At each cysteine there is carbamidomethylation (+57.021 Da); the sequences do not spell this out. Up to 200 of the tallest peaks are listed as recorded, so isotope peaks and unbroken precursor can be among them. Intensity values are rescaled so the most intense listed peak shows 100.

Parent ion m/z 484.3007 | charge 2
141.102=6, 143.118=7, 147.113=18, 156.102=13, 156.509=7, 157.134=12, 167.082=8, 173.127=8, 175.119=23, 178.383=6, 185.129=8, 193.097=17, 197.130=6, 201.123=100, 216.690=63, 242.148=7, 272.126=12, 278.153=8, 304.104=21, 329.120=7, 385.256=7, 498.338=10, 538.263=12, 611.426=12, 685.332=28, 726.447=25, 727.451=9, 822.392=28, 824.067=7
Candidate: IQDLLLPR (prob. 99%)
Mods: none
Formula: C44H78N12O12
Error: +0.7 ppm
Explained intensity: 19%
Cleavages seen: 5 of 7
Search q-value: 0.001
From protein: ADAM metallopeptidase domain 15 (ADAM15, A0A3Q1LJS3)
Neutral mass: 966.587 Da
Order taken from the database: I1-Q2, L6-P7
What each peak is: 175.119 is y1 +R | 385.256 is y3 +LP | 498.338 is y4 +L | 611.426 is y5 +L | 726.447 is y6 +D | 242.148 is b2 +IQ | 727.451 is y6+i

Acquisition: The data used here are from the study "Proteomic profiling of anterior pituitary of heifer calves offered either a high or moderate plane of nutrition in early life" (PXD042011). Sample source (organism): Bos taurus. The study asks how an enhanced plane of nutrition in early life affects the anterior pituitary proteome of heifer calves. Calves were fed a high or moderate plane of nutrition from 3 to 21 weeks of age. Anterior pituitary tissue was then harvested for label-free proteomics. Digest: trypsin. Mass spectrometer: Q Exactive HF. Fragmentation method: HCD.